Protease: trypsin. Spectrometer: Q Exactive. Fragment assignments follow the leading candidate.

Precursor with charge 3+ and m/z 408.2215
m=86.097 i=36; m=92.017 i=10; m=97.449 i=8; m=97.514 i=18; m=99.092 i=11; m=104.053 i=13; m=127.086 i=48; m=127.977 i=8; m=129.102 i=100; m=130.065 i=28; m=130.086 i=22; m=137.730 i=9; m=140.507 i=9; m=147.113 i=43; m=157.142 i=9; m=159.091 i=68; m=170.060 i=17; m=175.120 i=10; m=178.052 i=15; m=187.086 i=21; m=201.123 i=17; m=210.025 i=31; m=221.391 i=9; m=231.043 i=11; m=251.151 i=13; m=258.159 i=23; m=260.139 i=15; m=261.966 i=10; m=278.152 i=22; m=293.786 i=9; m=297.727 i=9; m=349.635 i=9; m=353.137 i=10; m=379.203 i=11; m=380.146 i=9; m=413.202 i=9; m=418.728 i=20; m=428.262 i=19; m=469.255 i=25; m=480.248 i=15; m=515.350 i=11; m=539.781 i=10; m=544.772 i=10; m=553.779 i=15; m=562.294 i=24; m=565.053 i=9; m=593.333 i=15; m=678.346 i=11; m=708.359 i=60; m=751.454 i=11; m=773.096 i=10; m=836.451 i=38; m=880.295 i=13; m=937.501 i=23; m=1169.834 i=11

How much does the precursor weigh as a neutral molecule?
1221.643 Da; that is (m/z − 1.00728) times 3.

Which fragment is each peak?
* 147.113 = y1 +K
* 278.152 = y2 +M
* 379.203 = y3 +T
* 480.248 = y4 +T
* 593.333 = y5 +L
* 708.359 = y6 +D
* 836.451 = y7 +K
* 418.728 = y7^2
* 937.501 = y8 +T
* 469.255 = y8^2
* 562.294 = y9^2 +W
* 129.102 = y1-H2O
* 130.086 = y1-NH3
* 553.779 = y9-NH3^2
* 258.159 = a2
* 86.097 = imm L/I
* 104.053 = imm M
* 159.091 = imm W

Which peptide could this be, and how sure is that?
VWTKDLTTMK
Confidence in the match: 99%
Alternative assignments: none in contention

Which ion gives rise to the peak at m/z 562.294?
The m/z 562.294 peak is y9^2, meaning the last 9 residues (WTKDLTTMK), charge 2+.

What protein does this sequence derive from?
Chromosome passenger complex (CPC) protein INCENP N terminal (C4B63_2g152, A0A2V2W2H3, Trypanosoma cruzi), residues 43 to 52 (not unique: other genes encoding it, 2).

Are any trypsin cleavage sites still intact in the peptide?
The sequence shows 1: after K4.

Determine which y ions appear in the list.
y1, y2, y3, y4, y5, y6, y7, y8 and y9.